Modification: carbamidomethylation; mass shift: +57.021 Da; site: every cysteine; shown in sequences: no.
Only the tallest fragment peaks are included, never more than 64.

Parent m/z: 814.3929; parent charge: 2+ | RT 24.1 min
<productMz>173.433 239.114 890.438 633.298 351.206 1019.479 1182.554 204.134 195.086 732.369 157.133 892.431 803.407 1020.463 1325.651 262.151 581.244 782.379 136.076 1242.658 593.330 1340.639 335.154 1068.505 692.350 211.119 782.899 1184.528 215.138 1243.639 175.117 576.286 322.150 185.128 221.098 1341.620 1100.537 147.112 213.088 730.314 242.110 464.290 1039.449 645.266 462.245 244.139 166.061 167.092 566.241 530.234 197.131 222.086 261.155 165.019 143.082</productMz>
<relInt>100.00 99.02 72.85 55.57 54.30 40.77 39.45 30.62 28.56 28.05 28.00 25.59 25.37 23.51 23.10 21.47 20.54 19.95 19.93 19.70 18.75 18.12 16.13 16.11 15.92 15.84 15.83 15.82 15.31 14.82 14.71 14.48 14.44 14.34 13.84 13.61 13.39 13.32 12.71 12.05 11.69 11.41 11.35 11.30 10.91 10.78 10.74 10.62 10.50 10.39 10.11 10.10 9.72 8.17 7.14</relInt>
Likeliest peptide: THM[Oxidation]GSDYKVEIFGK
ID confidence: confident
PTMs: oxidation on M3 | Formula: C72H110N18O23S | Monoisotopic mass: 1626.7712 Da | Matched intensity: 24% | Backbone bonds with an ion: 7 of 13 | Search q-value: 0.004 | Protein match: Chaperone protein DnaK (dnaK, Q8RH05) | Taxon: Fusobacterium nucleatum | Precursor neutral mass: 1626.771 Da
Fragment assignments:
136.076	Imm-Y
147.112	y1
204.134	y2
211.119	a2
239.114	b2
322.150	b3-CH4SO
351.206	y3
464.290	y4
593.330	y5
1242.658	y11

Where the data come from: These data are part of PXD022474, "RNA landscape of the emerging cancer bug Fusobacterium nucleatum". The sample under study is from Fusobacterium nucleatum subsp. nucleatum ATCC 23726. Recorded for this sample: strain: ATCC 23726. The sample was digested using trypsin. Instrument: Orbitrap Fusion, HCD.